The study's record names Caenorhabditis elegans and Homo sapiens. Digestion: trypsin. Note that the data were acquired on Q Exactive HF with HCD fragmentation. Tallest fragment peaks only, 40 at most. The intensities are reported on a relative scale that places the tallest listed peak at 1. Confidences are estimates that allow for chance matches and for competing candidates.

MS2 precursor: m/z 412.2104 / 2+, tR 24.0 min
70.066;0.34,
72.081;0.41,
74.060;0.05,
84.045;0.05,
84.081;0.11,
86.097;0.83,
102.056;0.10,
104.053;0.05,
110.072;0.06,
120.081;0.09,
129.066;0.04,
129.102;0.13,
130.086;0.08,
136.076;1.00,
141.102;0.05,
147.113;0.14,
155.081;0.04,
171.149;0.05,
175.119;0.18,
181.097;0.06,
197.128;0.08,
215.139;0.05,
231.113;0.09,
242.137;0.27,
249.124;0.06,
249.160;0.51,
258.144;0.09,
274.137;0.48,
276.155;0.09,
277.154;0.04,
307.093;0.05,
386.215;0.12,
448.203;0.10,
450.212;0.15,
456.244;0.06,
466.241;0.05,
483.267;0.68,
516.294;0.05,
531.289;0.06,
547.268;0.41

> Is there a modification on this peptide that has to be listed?
Yes, it carries oxidation on M5.

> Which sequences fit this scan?
IYPGM[+15.9949]AR
Posterior probability: 90%

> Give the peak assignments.
136.076 Y immonium
86.097 L/I immonium
483.267 y5-CH4SO+
249.160 a2+
274.137 y5++
547.268 y5+
70.066 P immonium
242.137 y5-CH4SO++
175.119 y1+
450.212 y4+
386.215 y4-CH4SO+
104.053 M immonium
277.154 b2+
155.081 PG internal

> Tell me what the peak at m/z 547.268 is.
m/z 547.268 is due to y5+, that is, the last 5 residues (PGMAR), charge 1+.